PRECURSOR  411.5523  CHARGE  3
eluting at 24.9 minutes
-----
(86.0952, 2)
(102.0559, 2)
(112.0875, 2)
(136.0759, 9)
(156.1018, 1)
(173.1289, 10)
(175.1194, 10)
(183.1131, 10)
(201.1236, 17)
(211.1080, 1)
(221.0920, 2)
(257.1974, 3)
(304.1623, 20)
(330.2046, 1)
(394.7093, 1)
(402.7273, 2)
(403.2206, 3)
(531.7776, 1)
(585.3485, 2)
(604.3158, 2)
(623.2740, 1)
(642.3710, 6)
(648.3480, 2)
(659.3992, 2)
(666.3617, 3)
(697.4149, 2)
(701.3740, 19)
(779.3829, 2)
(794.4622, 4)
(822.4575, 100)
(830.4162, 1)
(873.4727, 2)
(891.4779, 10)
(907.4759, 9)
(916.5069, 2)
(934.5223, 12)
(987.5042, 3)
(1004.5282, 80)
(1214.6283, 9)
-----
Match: EVPKRFGDER (99%)
Modified residues: none | Chemical formula: C53H85N17O17 | Calculated mass: 1231.6309 Da | Precursor mass error: +3.4 ppm | Intensity explained: 45% | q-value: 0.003 | Organism: Homo sapiens | Neutral mass: 1231.635 Da | Residues the ladder does not order: E1-V2, F6-D8
Explained peaks:
102.0559: a(1)
112.0875: imm(R-NH3)
175.1194: y(1)
201.1236: a(2)
211.1080: b(2)-H2O
304.1623: y(2)
623.2740: y(5)
701.3740: internal PKRFGD
779.3829: y(6)
907.4759: y(7)
987.5042: y(8)-NH3
1004.5282: y(8)

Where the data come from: The sample is from Homo sapiens. Protease treatment was omitted before the peptides were measured. For these measurements the instrument was orbitrap.